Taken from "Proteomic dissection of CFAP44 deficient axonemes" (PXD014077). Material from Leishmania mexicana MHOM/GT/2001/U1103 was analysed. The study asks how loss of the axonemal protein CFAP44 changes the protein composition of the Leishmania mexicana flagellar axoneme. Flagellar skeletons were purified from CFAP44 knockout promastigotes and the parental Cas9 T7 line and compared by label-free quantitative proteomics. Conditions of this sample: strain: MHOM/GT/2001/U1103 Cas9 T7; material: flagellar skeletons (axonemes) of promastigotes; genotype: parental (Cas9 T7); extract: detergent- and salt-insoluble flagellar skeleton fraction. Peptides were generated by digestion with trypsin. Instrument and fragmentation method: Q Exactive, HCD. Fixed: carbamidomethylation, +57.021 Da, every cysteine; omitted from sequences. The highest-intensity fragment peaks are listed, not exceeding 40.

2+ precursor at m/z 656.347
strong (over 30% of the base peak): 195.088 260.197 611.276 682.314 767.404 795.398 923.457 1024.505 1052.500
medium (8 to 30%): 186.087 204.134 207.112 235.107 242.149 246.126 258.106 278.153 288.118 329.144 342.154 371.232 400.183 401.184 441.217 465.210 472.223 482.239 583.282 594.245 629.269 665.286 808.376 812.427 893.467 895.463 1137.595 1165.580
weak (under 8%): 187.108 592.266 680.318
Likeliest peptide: [Gln->pyro-Glu]-QVRDEALQELK
Reliability: 99%
Chemical formula: C56H94N16O20
Theoretical neutral mass: 1310.6830 Da
Intensity explained: 73%
Bond coverage: 7 of 10
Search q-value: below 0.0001
Protein: Coiled-coil domain-containing protein 135 (LMXM_05_1020, E9AKK8)
Location: 813-823
Species: Leishmania mexicana
Neutral mass: 1310.679 Da
What each peak is:
mz,ion
242.149,int(LQ)
258.106,int(QE)
260.197,y2
371.232,y3-H2O
465.210,b4-NH3
482.239,b4
583.282,a5
594.245,b5-NH3
611.276,b5
665.286,b6-NH3
682.314,b6
767.404,a7
795.398,b7
895.463,a8
923.457,b8
1024.505,a9
1052.500,b9
1137.595,a10
1165.580,b10